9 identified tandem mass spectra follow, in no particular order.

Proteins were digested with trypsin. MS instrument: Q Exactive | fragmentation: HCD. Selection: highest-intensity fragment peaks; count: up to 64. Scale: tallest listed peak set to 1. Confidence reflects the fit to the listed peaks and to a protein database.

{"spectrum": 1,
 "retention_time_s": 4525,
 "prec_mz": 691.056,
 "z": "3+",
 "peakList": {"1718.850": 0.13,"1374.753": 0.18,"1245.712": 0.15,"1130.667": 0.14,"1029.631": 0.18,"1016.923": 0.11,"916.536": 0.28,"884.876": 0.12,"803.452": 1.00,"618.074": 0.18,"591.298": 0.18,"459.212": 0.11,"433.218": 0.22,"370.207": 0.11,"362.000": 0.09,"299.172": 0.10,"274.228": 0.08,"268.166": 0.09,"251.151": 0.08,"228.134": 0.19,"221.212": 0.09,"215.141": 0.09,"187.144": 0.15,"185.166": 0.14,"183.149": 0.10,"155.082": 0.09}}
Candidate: AGVAALTIEDTLLPAQFGRK (0.90)
Molecular formula: C93H155N25O28; Calculated monoisotopic mass: 2070.1473 Da
Identified fragments:
mz,ion
803.45,y7
916.54,y8
1130.67,y10
228.13,b3
299.17,b4
370.21,b5
187.14,int LT-CO
215.14,int LT
459.21,int TIED

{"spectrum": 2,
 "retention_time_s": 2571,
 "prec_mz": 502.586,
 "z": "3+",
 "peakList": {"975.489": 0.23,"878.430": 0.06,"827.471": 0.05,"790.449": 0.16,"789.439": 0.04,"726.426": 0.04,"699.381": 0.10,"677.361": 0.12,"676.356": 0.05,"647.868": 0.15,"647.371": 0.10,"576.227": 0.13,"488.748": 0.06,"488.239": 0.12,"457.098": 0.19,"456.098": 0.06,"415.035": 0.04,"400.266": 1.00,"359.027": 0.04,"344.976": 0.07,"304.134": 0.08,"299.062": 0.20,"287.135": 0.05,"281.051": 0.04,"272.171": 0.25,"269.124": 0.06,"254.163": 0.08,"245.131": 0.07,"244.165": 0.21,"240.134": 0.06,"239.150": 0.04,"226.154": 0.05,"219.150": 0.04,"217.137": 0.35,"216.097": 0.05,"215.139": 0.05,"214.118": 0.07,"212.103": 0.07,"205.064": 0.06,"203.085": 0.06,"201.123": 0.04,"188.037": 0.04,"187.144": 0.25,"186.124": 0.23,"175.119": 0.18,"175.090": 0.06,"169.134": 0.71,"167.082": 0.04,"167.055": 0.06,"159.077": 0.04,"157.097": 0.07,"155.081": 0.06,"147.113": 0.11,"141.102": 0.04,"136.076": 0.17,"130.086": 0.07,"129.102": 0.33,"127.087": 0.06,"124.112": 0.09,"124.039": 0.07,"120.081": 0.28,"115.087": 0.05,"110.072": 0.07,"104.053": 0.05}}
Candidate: LMATNPSEFDPRK (0.90)
Molecular formula: C65H104N18O21S; Calculated monoisotopic mass: 1504.7344 Da
Identified fragments:
mz,ion
147.11,y1
400.27,y3
878.43,y7
975.49,y8
245.13,b2
129.10,y1-H2O
130.09,y1-NH3
217.14,a2
269.12,int ATN-H2O
287.14,int ATN
304.13,int MAT
576.23,int PSEFD
104.05,M immonium
120.08,F immonium

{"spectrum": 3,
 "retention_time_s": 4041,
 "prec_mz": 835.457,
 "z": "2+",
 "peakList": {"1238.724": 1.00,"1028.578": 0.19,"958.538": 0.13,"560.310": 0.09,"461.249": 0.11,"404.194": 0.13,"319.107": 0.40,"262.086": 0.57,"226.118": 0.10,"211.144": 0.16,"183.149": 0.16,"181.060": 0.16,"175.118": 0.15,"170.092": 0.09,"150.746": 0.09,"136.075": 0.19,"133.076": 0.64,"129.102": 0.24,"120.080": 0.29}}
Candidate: NM[Oxidation]GLPINQLIVATNR (0.99)
Molecular formula: C71H124N22O22S; Calculated monoisotopic mass: 1668.8981 Da
Identified fragments:
mz,ion
175.12,y1
461.25,y4
560.31,y5
1028.58,y9
1238.72,y11
262.09,b2
319.11,b3
183.15,int LP-CO
211.14,int LP

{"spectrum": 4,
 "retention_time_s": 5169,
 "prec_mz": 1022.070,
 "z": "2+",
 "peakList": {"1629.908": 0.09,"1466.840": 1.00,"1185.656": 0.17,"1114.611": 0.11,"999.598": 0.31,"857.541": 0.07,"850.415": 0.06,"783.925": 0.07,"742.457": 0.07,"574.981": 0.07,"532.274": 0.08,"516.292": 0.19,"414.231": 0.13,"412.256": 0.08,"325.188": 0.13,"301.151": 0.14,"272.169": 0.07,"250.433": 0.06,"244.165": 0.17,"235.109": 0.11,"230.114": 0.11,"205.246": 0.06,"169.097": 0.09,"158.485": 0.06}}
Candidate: ITQAYPALADGTVLLPFPR (0.90)
Molecular formula: C96H151N23O26; Calculated monoisotopic mass: 2042.1201 Da
Identified fragments:
mz,ion
272.17,y2
516.29,y4
742.46,y6
999.60,y9
1114.61,y10
1185.66,y11
1466.84,y14
1629.91,y15
414.23,b4
325.19,b3-H2O
169.10,int PA
230.11,int TQ
235.11,int AY
301.15,int TQA

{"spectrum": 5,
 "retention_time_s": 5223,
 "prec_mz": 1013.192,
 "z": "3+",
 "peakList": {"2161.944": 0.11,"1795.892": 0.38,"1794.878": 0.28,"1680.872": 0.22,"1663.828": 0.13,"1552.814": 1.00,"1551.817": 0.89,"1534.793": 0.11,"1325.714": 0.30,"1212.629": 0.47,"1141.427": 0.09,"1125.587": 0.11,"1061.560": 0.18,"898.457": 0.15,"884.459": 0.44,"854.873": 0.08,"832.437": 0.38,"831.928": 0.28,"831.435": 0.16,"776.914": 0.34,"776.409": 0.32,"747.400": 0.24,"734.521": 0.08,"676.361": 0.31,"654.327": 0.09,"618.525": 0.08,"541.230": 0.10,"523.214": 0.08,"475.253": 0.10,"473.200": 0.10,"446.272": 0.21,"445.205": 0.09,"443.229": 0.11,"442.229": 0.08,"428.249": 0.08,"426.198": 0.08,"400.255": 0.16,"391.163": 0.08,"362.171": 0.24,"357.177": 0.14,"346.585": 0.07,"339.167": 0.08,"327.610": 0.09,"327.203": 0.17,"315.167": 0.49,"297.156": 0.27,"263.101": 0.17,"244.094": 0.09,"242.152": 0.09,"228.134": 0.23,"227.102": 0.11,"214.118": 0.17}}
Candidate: ISNLQDFVLNVDQPEISLQHATESALR (0.90)
Molecular formula: C132H213N37O45; Calculated monoisotopic mass: 3036.5516 Da
Identified fragments:
mz,ion
446.27,y4
676.36,y6
747.40,y7
884.46,y8
1125.59,y10
1212.63,y11
1325.71,y12
1551.82,y14
776.41,y14++
1794.88,y16
315.17,b3
428.25,b4
1534.79,y14-NH3
831.44,y15-H2O++
831.93,y15-NH3++
297.16,b3-H2O
400.26,a4
214.12,int NV
227.10,int PE
228.13,int NL
244.09,int QD
263.10,int DF
327.20,int VLN
357.18,int LQD
362.17,int DFV
391.16,int QDF
442.23,int LNVD
475.25,int DFVL
776.91,y14++ isotope
832.44,y15-NH3++ isotope
1552.81,y14 isotope
1795.89,y16 isotope

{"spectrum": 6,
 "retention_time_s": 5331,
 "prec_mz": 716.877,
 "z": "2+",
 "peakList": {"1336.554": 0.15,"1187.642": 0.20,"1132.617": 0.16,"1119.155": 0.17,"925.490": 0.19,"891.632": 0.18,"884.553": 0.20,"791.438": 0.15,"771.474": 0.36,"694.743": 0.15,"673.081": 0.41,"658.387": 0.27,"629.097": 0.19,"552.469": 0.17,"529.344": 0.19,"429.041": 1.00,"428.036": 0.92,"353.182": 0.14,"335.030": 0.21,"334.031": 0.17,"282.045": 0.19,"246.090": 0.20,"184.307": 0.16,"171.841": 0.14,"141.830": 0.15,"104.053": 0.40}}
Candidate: MNTSDLLEQLLR (0.90)
Molecular formula: C60H105N17O21S; Calculated monoisotopic mass: 1431.7392 Da
Identified fragments:
mz,ion
529.34,y4
658.39,y5
771.47,y6
884.55,y7
246.09,b2
104.05,M immonium

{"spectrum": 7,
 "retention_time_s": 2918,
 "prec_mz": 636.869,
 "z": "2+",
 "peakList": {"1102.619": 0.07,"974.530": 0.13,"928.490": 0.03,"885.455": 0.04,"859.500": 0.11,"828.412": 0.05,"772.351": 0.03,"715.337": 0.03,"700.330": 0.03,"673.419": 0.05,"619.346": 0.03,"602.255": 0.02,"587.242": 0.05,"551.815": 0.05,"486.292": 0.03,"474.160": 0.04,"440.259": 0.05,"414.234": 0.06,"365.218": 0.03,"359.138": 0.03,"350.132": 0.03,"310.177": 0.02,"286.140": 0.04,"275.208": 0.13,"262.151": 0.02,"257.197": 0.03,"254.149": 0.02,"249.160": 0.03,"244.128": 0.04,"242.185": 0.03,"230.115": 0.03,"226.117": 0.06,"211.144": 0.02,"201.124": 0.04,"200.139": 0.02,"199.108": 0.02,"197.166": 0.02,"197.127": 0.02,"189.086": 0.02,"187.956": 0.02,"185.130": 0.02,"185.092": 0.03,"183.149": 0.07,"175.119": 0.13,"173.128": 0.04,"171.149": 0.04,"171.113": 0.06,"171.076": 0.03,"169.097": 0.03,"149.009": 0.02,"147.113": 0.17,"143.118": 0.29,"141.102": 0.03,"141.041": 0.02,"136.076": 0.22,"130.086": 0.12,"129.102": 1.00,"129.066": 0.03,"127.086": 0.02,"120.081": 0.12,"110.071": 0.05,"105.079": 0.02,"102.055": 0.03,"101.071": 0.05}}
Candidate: GIKDWGDLIKK (0.99)
Molecular formula: C59H97N15O16; Calculated monoisotopic mass: 1271.7238 Da
Identified fragments:
mz,ion
147.11,y1
275.21,y2
673.42,y6
859.50,y7
974.53,y8
1102.62,y9
551.82,y9++
171.11,b2
414.23,b4
772.35,b7
885.46,b8
129.10,y1-H2O
130.09,y1-NH3
257.20,y2-H2O
143.12,a2
286.14,int GDL
474.16,int DWGD

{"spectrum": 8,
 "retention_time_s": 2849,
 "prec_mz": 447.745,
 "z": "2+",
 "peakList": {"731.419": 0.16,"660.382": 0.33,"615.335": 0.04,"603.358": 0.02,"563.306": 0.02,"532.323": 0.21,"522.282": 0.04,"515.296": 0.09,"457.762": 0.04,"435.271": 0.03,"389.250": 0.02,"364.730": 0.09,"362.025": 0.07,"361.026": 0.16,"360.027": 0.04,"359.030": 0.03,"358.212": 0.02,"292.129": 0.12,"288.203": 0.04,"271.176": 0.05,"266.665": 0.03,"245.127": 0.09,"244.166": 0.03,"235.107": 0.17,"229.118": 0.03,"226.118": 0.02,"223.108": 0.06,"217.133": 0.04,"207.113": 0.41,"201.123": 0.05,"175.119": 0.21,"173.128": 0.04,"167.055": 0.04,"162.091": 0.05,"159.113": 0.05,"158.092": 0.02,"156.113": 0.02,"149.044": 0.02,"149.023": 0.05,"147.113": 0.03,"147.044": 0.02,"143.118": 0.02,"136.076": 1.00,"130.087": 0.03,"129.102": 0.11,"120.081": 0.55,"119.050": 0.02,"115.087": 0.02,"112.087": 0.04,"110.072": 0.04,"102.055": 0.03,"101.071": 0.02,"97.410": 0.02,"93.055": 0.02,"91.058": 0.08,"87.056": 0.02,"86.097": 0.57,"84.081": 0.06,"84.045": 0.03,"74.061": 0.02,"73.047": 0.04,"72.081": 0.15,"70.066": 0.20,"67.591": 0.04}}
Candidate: YAGAPFLR (0.99)
Molecular formula: C43H63N11O10; Calculated monoisotopic mass: 893.4759 Da
Identified fragments:
mz,ion
175.12,y1
288.20,y2
435.27,y3
532.32,y4
266.67,y4++
603.36,y5
660.38,y6
731.42,y7
235.11,b2
292.13,b3
158.09,y1-NH3
271.18,y2-NH3
515.30,y4-NH3
207.11,a2
217.13,int PF-CO
226.12,int GAP
245.13,int PF
358.21,int PFL
70.07,P immonium
86.10,L/I immonium
112.09,R-NH3 immonium
120.08,F immonium
136.08,Y immonium

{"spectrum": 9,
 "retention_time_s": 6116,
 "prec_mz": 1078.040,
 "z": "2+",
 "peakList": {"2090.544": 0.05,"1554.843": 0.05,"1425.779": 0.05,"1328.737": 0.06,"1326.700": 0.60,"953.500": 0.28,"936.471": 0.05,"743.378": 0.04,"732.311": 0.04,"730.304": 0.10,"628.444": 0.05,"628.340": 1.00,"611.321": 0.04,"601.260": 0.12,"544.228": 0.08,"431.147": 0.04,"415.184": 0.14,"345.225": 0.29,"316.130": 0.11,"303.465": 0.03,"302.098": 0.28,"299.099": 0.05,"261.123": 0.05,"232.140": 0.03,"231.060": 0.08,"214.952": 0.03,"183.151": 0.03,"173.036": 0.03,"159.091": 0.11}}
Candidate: DDALWEVPYLPIDPADIGR (0.99)
Molecular formula: C99H147N23O31; Calculated monoisotopic mass: 2154.0633 Da
Identified fragments:
mz,ion
232.14,y2
345.23,y3
628.34,y6
743.38,y7
953.50,y9
1326.70,y12
1425.78,y13
1554.84,y14
231.06,b2
302.10,b3
415.18,b4
601.26,b5
730.30,b6
611.32,y6-NH3
936.47,y9-NH3
261.12,int PY
316.13,int WE
159.09,W immonium